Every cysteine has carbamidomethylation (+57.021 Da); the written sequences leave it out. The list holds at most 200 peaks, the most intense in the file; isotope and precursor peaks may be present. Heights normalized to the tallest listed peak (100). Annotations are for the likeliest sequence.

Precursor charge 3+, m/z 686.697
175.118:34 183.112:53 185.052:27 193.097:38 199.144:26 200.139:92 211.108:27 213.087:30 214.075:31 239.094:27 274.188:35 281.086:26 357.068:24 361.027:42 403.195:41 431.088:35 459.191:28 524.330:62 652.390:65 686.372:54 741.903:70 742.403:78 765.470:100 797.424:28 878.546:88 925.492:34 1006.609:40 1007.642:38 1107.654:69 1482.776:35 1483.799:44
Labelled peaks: y1 = 175.118, y2 = 274.188, y4 = 524.330, y5 = 652.390, y6 = 765.470, y7 = 878.546, y8 = 1006.609, y9 = 1107.654, y12 = 1482.776, y12^2 = 741.903, y13-NH3^2 = 797.424, b2-NH3 = 211.108, a2 = 200.139, int. PD = 213.087, y12^2 M+1 = 742.403
Rank 1: QVGYQPDYTQLLQHIVR
ID confidence: very high, 99%
Modified residues: none | Molecular formula: C93H144N26O27 | Theoretical neutral mass: 2057.0694 Da | Backbone bonds with an ion: 9 of 16 | From protein: Clathrin heavy chain (ASPBRDRAFT_75887, A0A1L9UI58) | Position in protein: 510-526 | Organism: Aspergillus brasiliensis | Precursor neutral mass: 2057.069 Da

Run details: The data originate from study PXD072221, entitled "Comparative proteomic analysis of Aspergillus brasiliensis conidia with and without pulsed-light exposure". Species sampled: Aspergillus brasiliensis CBS 101740. The sample: strain: CBS 101740; material: conidia; treatment: untreated control; dose: 0 J/cm2. Enzymatic digestion was performed using trypsin. Mass spectrometer used: Q Exactive HF.